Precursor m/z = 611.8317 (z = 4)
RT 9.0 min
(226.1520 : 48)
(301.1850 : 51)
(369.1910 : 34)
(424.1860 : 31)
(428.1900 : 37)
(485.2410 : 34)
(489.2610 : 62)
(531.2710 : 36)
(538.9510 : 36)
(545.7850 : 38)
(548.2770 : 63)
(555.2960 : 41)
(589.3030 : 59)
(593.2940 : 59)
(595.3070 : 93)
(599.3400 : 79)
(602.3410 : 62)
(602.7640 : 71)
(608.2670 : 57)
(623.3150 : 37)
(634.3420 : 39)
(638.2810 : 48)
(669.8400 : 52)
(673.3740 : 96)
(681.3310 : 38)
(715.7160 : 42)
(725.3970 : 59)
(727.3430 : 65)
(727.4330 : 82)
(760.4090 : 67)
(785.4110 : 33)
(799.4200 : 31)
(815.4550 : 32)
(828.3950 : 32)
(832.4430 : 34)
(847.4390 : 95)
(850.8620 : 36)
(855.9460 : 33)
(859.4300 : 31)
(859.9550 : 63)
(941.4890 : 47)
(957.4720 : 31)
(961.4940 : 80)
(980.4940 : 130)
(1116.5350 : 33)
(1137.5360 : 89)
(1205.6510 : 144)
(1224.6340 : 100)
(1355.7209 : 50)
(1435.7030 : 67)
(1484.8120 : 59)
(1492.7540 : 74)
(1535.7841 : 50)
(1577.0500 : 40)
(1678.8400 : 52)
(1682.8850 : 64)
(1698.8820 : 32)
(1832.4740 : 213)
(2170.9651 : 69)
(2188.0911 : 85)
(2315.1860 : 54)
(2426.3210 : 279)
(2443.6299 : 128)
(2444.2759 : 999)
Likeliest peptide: KKADGVKPQTNSTKNSSAITSPKG
Confidence: 99%
Modifications: none; Calculated monoisotopic mass: 2443.3031 Da; Precursor mass error: -2.2 ppm; Bond coverage: 12 of 23; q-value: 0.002; Stretches of unproven order: A3-V6, P8-Q9, T10-T13, T20-S21, P22-G24
Identified fragments: 2444.28 prec; 673.37 y_7; 847.44 y_9; 2188.09 y_22; 727.43 b_7; 961.49 y_10; 599.34 b_6; 1492.75 y_15; 760.41 y_8; 489.26 y_5; 602.34 y_6; 669.84 b_13-NH3++; 301.19 y_3; 1355.72 b_13; 859.43 y_17++; 799.42 b_15++

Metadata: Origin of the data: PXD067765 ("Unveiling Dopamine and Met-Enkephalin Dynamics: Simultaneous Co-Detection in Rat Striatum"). Species sampled: Rattus norvegicus. Conditions of this sample: material: striatal slice releasate; extract: C18 microbead capture. Enzyme field: none; sample not digested. The spectra were recorded on timsTOF Pro 2.